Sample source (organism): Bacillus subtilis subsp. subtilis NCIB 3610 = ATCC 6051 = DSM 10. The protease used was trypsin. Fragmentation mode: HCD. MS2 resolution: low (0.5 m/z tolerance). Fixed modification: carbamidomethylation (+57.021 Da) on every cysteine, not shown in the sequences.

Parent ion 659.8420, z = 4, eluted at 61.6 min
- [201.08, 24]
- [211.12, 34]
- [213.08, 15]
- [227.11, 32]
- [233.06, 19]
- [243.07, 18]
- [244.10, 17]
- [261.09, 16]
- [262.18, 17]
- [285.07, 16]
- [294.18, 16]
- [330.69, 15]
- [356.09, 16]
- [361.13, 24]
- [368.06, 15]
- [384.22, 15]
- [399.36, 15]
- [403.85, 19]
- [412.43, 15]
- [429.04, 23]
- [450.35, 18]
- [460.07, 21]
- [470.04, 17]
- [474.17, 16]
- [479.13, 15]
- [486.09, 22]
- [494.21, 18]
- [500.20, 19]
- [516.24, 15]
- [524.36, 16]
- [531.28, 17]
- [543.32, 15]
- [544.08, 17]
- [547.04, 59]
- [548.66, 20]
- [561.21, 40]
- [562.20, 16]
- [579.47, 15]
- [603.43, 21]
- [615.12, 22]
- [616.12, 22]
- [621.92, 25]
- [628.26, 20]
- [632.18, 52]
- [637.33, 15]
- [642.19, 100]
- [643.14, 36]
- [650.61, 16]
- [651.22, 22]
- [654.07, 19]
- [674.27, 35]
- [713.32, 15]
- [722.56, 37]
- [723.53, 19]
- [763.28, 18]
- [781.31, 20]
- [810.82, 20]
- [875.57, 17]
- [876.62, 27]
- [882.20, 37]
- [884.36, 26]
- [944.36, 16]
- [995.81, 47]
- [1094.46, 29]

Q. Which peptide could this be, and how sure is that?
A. {"AGNEHLEMIVVPEWGSNVISLVDK": 0.99}

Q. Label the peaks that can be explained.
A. b3 (243.07), y2 (262.18), y3 (361.13), y4 (474.17), y10++ (516.24), y5 (561.21), y5 iso1 (562.20), y6 (674.27), y13++ (722.56), b16++ (875.57), b8 (882.20), b10 (1094.46)

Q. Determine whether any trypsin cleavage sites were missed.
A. Count: 0.

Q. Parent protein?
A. Aldose 1-epimerase (galM, P39840), residues 18 to 41.

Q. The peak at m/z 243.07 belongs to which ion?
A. Ion: b3. m/z: 243.07. Corresponds to the first 3 residues (AGN), charge 1+.